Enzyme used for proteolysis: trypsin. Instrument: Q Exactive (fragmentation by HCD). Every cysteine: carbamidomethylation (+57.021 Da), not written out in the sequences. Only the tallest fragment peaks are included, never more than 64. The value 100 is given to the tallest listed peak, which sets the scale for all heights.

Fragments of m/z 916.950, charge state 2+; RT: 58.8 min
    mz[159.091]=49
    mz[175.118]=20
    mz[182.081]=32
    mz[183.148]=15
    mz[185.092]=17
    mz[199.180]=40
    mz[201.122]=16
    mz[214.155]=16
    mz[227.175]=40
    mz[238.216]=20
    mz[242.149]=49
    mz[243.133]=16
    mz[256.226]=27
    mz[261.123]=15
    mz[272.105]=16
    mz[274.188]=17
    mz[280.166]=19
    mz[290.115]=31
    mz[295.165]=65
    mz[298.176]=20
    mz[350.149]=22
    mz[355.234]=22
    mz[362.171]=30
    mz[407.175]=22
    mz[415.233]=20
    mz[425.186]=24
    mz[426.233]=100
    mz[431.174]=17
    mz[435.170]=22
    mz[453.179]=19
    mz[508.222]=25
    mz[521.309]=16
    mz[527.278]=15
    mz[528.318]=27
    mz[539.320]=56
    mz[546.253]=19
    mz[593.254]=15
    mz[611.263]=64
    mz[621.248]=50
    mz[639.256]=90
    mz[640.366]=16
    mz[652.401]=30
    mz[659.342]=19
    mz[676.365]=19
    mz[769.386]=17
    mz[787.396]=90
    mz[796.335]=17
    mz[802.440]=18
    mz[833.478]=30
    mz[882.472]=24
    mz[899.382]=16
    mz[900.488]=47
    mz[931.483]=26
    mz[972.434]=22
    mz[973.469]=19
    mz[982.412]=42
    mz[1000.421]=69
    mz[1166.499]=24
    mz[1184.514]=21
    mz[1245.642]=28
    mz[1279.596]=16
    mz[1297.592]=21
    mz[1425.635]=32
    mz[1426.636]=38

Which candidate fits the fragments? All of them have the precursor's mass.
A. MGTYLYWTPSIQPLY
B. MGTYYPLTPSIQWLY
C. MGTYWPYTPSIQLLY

Chosen: C (MGTYWPYTPSIQLLY). Counting the matched b and y ions gives 4 for A, 4 for B and 11 for C.

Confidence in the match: 0.99
Assignments: imm(W) at 159.091; y1 at 182.081; b3-H2O at 272.105; internal-PSI-H2O at 280.166; b3 at 290.115; y2 at 295.165; internal-PSI at 298.176; internal-IQL at 355.234; internal-PYT at 362.171; a4 at 425.186; internal-PSIQ at 426.233; b4-H2O at 435.170; b4 at 453.179; internal-PSIQL at 539.320; internal-PYTPS at 546.253; a5 at 611.263; b5-H2O at 621.248; b5 at 639.256; internal-PSIQLL at 652.401; internal-PYTPSI at 659.342; y7 at 833.478; b7 at 899.382; b8-H2O at 982.412; b8 at 1000.421; b10-H2O at 1166.499; b10 at 1184.514; b11-H2O at 1279.596; b11 at 1297.592; b12 at 1425.635; b12 13C at 1426.636